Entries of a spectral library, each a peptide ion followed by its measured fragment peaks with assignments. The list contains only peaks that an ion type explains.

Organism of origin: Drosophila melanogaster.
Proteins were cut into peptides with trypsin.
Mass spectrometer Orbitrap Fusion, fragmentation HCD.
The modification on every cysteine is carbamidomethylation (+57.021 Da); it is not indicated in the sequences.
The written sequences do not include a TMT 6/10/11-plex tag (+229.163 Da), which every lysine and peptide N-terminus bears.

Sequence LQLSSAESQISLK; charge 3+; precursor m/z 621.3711
-----
230.169 100 = whole tag
343.254 14 = b(1)
376.275 89 = y(1)
471.313 32 = b(2)
489.360 35 = y(2)
576.392 83 = y(3)
584.397 27 = b(3)
671.430 24 = b(4)
689.475 27 = y(4)
730.462 16 = a(5)
740.451 23 = b(5)-H2O
758.455 41 = b(5)
829.500 22 = b(6)
958.537 29 = b(7)
-----
Certainty: high

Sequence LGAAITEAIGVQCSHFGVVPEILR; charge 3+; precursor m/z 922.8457
-----
110.071 100 = immonium H
120.081 57 = immonium F
133.043 22 = immonium C(cam)
175.119 44 = y(1)
227.102 20 = int PE
230.169 60 = whole tag
231.097 12 = int TE
288.203 15 = y(2)
302.134 12 = int TEA
304.165 11 = int FGV
343.254 20 = b(1)
400.275 16 = b(2)
471.313 40 = b(3)
542.350 73 = b(4)
610.356 19 = y(5)-NH3
627.383 70 = y(5)
627.435 12 = a(5)
655.433 77 = b(5)
726.451 31 = y(6)
738.473 29 = b(6)-H2O
756.482 30 = b(6)
825.517 16 = y(7)
867.515 23 = b(7)-H2O
882.540 99 = y(8)
885.523 71 = b(7)
956.560 93 = b(8)
1029.608 92 = y(9)
1069.645 40 = b(9)
1126.665 47 = b(10)
1225.735 25 = b(11)
1253.696 25 = y(11)
1413.731 15 = y(12)
1524.758 14 = y(13)-NH3
1525.753 16 = y(13)-NH3 iso1
1541.786 19 = y(13)
1542.788 27 = y(13) iso1
1640.858 11 = y(14)
1641.854 15 = y(14) iso1
1697.880 16 = y(15)
1882.009 11 = y(17)
-----
Certainty: high

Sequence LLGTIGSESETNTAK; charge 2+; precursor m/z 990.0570
-----
230.170 100 = whole tag
315.259 16 = a(1)
343.254 37 = b(1)
376.275 21 = y(1)
447.310 12 = y(2)
456.337 26 = b(2)
513.360 9 = b(3)
614.407 35 = b(4)
763.450 11 = y(5)
1216.661 10 = b(10)
1252.617 29 = y(10)
-----
Certainty: high

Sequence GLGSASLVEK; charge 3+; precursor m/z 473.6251
-----
173.128 12 = int SL-CO
201.123 8 = int SL
229.118 5 = int VE
230.169 33 = whole tag
244.157 6 = y(2)-H2O++
287.191 3 = b(1)
302.697 4 = y(3)++
372.281 6 = a(2)
376.275 55 = y(1)
400.276 11 = b(2)
457.297 22 = b(3)
487.307 15 = y(2)-H2O
505.318 100 = y(2)
516.333 8 = a(4)
526.318 13 = b(4)-H2O
544.330 46 = b(4)
587.371 21 = a(5)
604.386 42 = y(3)
615.367 51 = b(5)
674.404 25 = a(6)
684.387 56 = b(6)-H2O
702.398 72 = b(6)
717.469 5 = y(4)
787.487 10 = a(7)
797.472 4 = b(7)-H2O
804.507 4 = y(5)
815.483 11 = b(7)
-----
Certainty: high